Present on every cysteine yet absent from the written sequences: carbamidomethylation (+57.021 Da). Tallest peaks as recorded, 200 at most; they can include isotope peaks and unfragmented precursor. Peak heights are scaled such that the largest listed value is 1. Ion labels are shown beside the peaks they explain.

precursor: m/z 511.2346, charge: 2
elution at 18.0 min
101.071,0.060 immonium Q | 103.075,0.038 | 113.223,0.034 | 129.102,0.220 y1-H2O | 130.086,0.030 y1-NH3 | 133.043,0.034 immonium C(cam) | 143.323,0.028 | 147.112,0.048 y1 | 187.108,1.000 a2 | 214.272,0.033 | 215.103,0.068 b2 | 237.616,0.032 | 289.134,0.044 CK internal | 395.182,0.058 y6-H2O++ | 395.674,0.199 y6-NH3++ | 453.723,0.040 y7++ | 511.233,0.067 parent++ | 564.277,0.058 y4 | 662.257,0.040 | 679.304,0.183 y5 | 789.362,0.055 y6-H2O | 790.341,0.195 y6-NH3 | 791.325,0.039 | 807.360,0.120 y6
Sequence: DVQDECKK, probability 99%
Modified residues: only the fixed ones; Molecular formula: C40H68N12O17S; Theoretical neutral mass: 1020.4546 Da; Cleavages seen: 5 of 7; Organism: Homo sapiens; Residues the ladder does not order: E5-K7

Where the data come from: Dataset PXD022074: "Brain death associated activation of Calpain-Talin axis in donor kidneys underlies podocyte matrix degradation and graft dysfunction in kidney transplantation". Sample organism: Homo sapiens. Sample conditions: run type: fraction series; material: kidney cortex biopsy, pooled; fraction: gel slice 19. Peptides were produced with trypsin as the protease. Acquisition was done on Q Exactive HF.